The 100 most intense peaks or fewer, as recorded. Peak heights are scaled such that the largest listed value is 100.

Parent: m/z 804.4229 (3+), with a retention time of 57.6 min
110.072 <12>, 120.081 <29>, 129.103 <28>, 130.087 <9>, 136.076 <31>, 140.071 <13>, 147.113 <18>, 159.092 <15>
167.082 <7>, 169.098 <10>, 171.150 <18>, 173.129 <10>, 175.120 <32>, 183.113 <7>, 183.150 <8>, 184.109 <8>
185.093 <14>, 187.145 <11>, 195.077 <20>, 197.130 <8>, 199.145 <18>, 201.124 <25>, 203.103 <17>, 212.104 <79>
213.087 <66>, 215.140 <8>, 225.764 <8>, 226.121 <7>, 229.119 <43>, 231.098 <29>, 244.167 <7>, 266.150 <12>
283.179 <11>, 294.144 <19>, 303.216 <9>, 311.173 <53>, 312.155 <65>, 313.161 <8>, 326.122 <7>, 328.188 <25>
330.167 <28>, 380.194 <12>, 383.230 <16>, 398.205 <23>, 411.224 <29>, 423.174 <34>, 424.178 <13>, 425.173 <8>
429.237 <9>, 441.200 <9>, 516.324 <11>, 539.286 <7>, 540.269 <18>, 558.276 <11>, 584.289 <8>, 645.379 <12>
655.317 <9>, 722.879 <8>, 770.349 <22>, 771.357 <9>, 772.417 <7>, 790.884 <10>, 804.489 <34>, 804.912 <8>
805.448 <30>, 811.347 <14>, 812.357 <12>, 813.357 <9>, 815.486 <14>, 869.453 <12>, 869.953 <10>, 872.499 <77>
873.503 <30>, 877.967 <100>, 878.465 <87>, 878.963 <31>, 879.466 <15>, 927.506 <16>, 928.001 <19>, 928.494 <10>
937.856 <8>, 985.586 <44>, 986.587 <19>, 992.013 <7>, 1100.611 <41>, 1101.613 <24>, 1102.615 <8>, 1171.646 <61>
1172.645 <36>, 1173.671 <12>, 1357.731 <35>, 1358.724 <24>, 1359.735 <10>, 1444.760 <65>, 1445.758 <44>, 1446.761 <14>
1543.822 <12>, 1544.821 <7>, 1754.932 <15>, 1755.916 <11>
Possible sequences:
* ETVVEVPNVSWADIGGLENVKR (confidence 0.99)
Matched intensity: 73%; Backbone bonds with an ion: 17 of 21; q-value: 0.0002; Stretches of unproven order: E1-T2, P7-N8, G16-L17, N19-V20
Ion assignments:
mz,ion
159.092,immonium W
171.150,internal VV-CO
173.129,internal TV-CO
175.120,y1
183.113,internal TV-H2O
184.109,internal PN-CO
197.130,internal VP
199.145,internal VV
201.124,internal TV
203.103,a2
212.104,internal PN
213.087,b2-H2O
229.119,internal VE
231.098,b2
303.216,y2
311.173,internal VPN
312.155,b3-H2O
313.161,b3-H2O isotope
328.188,internal VVE
330.167,b3
398.205,internal PNVS
411.224,b4-H2O
429.237,b4
516.324,y4
540.269,b5-H2O
558.276,b5
584.289,internal PNVSW
645.379,y5
722.879,y13 2+
772.417,y14 2+
815.486,y7
869.453,y16-NH3 2+
869.953,y16-NH3 2+ isotope
872.499,y8
873.503,y8 isotope
877.967,y16 2+
878.465,y16 2+ isotope
878.963,y16 2+ 2nd isotope
879.466,y16 2+ 3rd isotope
927.506,y17 2+
928.001,y17 2+ isotope
928.494,y17 2+ 2nd isotope
985.586,y9
986.587,y9 isotope
992.013,y18 2+
1100.611,y10
1101.613,y10 isotope
1102.615,y10 2nd isotope
1171.646,y11
1172.645,y11 isotope
1357.731,y12
1358.724,y12 isotope
1359.735,y12 2nd isotope
1444.760,y13
1445.758,y13 isotope
1446.761,y13 2nd isotope
1543.822,y14
1544.821,y14 isotope
1754.932,y16

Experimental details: The enzyme used for digestion was trypsin. Note that fragmentation was by HCD.